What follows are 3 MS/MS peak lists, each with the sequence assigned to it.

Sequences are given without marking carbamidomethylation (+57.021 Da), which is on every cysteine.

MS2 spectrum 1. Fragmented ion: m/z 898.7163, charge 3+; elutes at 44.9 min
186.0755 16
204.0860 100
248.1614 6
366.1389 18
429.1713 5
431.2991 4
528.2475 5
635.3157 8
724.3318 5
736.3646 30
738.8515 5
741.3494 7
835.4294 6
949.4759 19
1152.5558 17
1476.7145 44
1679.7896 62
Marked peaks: 186.0755 (HexNAc-H2O oxonium), 204.0860 (HexNAc oxonium), 248.1614 (y2), 366.1389 (HexHexNAc oxonium), 429.1713 (b4), 635.3157 (y5), 724.3318 (b7-17), 736.3646 (y6), 738.8515 (Y0^2+), 741.3494 (b7), 835.4294 (y7), 949.4759 (y8), 1476.7145 (Y0), 1679.7896 (Y1)
Candidate: ADNQVN[+1216.4229]VTCQVTK as its M+1 isotope (prob. 90%)
Residues the ladder does not order: A1-Q4, C9-V11, T12-K13

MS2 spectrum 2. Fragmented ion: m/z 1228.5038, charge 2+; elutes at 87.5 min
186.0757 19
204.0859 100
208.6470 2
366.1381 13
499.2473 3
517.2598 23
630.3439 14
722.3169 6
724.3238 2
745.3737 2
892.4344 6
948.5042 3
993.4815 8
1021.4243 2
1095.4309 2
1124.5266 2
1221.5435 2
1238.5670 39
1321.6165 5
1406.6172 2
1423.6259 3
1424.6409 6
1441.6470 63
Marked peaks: 186.0757 (HexNAc-H2O oxonium), 204.0859 (HexNAc oxonium), 366.1381 (HexHexNAc oxonium), 499.2473 (y5-18), 517.2598 (y5), 630.3439 (y6), 722.3169 (b6), 745.3737 (y7), 892.4344 (y8), 993.4815 (y9), 1021.4243 (b9), 1124.5266 (y10), 1238.5670 (Y0), 1441.6470 (Y1)
Candidate: N[+1216.4229]MTFDLPSDAK as its M+1 isotope (prob. 90%)
Residues the ladder does not order: P7-D9, A10-K11

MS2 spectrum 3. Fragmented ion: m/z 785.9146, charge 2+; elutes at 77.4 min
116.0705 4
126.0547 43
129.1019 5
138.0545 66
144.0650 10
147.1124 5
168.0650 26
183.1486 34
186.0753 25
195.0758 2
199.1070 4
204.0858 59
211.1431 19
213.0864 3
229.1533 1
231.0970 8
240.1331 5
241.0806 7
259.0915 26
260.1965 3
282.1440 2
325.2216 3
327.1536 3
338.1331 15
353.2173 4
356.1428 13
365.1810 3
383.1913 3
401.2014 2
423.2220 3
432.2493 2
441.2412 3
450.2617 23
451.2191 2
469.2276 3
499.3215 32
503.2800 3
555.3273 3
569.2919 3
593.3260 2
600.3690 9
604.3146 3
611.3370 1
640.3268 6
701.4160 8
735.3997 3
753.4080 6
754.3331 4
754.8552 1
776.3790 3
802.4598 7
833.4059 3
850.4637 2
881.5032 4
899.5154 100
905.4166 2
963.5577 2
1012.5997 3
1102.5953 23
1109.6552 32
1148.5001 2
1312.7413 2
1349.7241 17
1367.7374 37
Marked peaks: 129.1019 (y1-18), 138.0545 (HexNAc fragment oxonium), 144.0650 (HexNAc fragment oxonium), 147.1124 (y1), 168.0650 (HexNAc-2H2O oxonium), 183.1486 (int PL-28), 186.0753 (HexNAc-H2O oxonium), 199.1070 (int PT), 204.0858 (HexNAc oxonium), 211.1431 (int PL), 231.0970 (a2), 240.1331 (int PAA), 241.0806 (b2-18), 259.0915 (b2), 260.1965 (y2), 338.1331 (b3-18), 353.2173 (int PAAI), 356.1428 (b3), 401.2014 (int PTTT), 450.2617 (y9^2+), 451.2191 (b4-18), 469.2276 (b4), 499.3215 (y5), 555.3273 (y11^2+), 569.2919 (int PTTTPA), 600.3690 (y6), 611.3370 (y12-17^2+), 701.4160 (y7), 802.4598 (y8), 881.5032 (y9-18), 899.5154 (y9), 1012.5997 (y10), 1109.6552 (y11), 1367.7374 (Y0)
Candidate: EEPLPTTTPAAIK, carrying O-linked sugar of composition HexNAc1 (+203.079 Da) at an undetermined site (prob. 90%)

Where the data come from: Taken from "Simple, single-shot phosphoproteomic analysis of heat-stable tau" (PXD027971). The study's record names Macaca mulatta and Rattus norvegicus. Digestion: trypsin. Acquisition instrument: Q Exactive.